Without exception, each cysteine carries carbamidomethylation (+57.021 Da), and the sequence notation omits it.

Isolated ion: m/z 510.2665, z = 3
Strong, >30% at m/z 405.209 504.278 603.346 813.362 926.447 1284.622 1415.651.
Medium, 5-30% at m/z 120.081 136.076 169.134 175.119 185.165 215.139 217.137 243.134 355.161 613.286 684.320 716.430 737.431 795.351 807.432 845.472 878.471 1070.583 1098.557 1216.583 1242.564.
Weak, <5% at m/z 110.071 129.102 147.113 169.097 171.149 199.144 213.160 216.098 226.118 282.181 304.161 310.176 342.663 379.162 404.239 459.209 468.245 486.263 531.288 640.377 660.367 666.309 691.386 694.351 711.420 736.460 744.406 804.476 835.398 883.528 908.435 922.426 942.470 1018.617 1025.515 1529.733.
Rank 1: IEESPGAELVVTER - almost certain
Formula: C65H109N17O25
Error: -0.2 ppm
Protein match: Programmed cell death protein 1 (Pdcd1, Q02242)
Protein's organism: Mus musculus
Observed mass: 1527.778 Da
Order taken from the database: I1-E2, E3-S4, P5-G6
What each peak is: 504.278 [y4], 603.346 [y5], 813.362 [b8], 405.209 [y3], 926.447 [b9], 716.430 [y6], 684.320 [b7], 1070.583 [y10], 613.286 [b6], 355.161 [int(PGAE)], 845.472 [y7], 243.134 [b2], 795.351 [b8-H2O], 175.119 [y1], 215.139 [a2], 185.165 [int(LV-CO)], 304.161 [y2], 459.209 [b4], 468.245 [int(PGAEL)], 908.435 [b9-H2O], 1025.515 [b10], 666.309 [b7-H2O], 486.263 [y4-H2O], 171.149 [int(VV-CO)], 213.160 [int(LV)], 226.118 [int(PGA)], 199.144 [int(VV)]

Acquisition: The analysed material came from Mus musculus. Recorded for this sample: material: CD4+ effector T cells; extract: Strep-Tactin affinity purification of PD-1 complexes. Protease for the digest: trypsin. For these measurements the instrument was Orbitrap Fusion Lumos. Fragments with a clear isotope pattern were recalculated as singly charged ions.